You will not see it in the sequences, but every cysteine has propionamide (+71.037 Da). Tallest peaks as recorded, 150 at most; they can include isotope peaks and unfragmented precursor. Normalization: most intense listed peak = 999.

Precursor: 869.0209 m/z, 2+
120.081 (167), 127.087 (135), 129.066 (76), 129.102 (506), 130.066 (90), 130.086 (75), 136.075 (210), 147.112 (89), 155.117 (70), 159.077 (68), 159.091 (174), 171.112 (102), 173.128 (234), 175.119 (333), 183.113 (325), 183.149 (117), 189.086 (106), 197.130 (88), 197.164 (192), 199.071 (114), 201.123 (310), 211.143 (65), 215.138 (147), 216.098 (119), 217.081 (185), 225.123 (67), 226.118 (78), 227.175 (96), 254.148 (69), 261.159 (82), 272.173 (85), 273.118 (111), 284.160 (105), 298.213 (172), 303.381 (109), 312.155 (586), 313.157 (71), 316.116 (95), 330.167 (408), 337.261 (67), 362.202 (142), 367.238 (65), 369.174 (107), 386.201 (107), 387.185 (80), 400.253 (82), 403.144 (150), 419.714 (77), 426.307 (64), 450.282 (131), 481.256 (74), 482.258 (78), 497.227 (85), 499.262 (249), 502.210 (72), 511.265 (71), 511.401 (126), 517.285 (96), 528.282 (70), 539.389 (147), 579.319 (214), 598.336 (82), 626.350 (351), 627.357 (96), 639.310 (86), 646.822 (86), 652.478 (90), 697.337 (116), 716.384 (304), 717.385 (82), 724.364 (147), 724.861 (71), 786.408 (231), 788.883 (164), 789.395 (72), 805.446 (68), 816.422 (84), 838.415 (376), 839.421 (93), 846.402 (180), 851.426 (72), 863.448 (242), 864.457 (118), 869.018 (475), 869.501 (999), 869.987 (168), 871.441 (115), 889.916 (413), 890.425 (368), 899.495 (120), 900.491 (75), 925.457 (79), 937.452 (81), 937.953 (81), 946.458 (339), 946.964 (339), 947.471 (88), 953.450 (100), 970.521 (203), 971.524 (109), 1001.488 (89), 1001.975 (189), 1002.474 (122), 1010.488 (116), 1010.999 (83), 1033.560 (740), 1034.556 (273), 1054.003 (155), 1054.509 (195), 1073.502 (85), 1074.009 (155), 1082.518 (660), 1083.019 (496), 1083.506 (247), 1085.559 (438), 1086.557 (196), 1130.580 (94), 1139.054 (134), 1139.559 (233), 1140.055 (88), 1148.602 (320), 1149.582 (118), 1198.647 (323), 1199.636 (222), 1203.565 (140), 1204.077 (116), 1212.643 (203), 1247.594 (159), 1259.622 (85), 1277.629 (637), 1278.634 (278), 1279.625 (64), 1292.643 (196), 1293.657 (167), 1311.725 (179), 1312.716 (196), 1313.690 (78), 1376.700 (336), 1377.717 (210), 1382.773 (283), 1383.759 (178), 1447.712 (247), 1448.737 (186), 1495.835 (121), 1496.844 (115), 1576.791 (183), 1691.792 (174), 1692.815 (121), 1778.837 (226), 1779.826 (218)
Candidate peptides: {"KILALLDALSTVHSQK": 0.90}
Mods: none | Calculated mass: 1736.0196 Da | Error: +4.4 ppm | Share of listed intensity explained: 17% | Cleavages seen: 12 of 15 | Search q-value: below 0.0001 | Protein's organism: Homo sapiens | Order not fixed by the main ion series: K1-I2, S10-T11, S14-Q15
Interpreted peaks:
m/z 129.102: y1-H2O
m/z 869.018: parent^2
m/z 1085.559: y10
m/z 1198.647: y11
m/z 1382.773: y13
m/z 499.262: y4
m/z 786.408: y7
m/z 970.521: y9
m/z 1086.557: y10 isotope
m/z 1311.725: y12
m/z 539.389: b5
m/z 362.202: y3
m/z 1495.835: y14
m/z 899.495: y8
m/z 1496.844: y14 isotope
m/z 971.524: y9 isotope
m/z 652.478: b6
m/z 147.112: y1
m/z 598.336: y5
m/z 900.491: y8 isotope
m/z 130.086: y1-NH3
m/z 481.256: y4-H2O
m/z 337.261: b3-H2O
m/z 426.307: b4

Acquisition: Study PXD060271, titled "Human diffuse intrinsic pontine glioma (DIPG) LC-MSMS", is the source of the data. Organism(s): Homo sapiens. The peptides result from digestion with trypsin. Instrument: Q Exactive HF, HCD.